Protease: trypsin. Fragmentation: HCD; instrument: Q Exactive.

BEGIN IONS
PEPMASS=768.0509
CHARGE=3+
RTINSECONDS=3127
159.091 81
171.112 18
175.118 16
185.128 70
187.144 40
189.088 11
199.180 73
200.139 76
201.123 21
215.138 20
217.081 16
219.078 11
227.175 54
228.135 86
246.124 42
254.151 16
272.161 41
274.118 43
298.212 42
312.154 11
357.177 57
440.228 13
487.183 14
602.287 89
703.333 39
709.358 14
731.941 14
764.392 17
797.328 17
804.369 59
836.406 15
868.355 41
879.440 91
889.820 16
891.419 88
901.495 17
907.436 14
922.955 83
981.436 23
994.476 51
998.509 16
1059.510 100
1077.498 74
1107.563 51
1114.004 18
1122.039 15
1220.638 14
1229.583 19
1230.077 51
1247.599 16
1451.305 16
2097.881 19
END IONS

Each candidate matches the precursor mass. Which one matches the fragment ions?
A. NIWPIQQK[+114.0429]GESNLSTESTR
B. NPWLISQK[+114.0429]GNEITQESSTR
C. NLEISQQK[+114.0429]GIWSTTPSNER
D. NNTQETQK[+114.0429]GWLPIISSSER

C, NLEISQQK[+114.0429]GIWSTTPSNER.

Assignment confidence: confident, 99%
Assigned peaks: Imm-W 159.091; y1 175.118; a2 200.139; b2 228.135; b3 357.177; y5 602.287; y6 703.333; y7 804.369; y8 891.419; y9 1077.498; y11-H2O 1229.583; y11 1247.599